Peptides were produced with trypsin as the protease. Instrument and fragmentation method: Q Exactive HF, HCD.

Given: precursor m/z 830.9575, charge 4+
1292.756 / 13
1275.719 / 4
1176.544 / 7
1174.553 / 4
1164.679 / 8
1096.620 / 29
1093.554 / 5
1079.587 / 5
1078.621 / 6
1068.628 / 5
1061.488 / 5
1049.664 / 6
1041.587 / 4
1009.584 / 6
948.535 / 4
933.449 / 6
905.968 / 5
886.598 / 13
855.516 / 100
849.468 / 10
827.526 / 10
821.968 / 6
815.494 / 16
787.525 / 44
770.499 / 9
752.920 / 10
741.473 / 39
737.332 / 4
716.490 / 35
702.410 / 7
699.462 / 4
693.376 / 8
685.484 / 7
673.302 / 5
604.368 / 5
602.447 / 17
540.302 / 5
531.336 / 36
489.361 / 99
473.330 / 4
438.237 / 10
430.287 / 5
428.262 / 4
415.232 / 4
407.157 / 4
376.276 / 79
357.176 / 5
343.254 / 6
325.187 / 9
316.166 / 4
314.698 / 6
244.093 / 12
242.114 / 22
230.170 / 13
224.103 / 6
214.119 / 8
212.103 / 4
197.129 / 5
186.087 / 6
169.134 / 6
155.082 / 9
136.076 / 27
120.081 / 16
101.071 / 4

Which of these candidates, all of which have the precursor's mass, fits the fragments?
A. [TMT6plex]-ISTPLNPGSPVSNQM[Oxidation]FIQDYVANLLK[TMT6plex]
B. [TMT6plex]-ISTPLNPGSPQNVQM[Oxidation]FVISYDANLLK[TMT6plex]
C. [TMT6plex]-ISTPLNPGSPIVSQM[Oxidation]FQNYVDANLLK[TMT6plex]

Pick A, [TMT6plex]-ISTPLNPGSPVSNQM[Oxidation]FIQDYVANLLK[TMT6plex].

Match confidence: almost certain
Peak annotations:
ion	m/z
y1	376.276
y2	489.361
y3	602.447
y4	716.490
y5	787.525
y6	886.598
y7	1049.664
y8	1164.679
b1	343.254
b2	430.287
b3	531.336
b5	741.473
b6	855.516
b8	1009.584
b9	1096.620
b11	1292.756
y4-NH3	699.462
y5-NH3	770.499
b9-H2O	1078.621
b9-NH3	1079.587
b11-NH3	1275.719
a6	827.526
a9	1068.628
int PG	155.082
int PV-CO	169.134
int AN	186.087
int PV	197.129
int NP	212.103
int PGS-H2O	224.103
int PGS	242.114
int QD	244.093
int PLN	325.187
int IQD	357.176
int QDY	407.157
int PGSPV	438.237
int PVSNQM[Oxidation]	673.302
Q immonium	101.071
F immonium	120.081
Y immonium	136.076
tag ion	230.170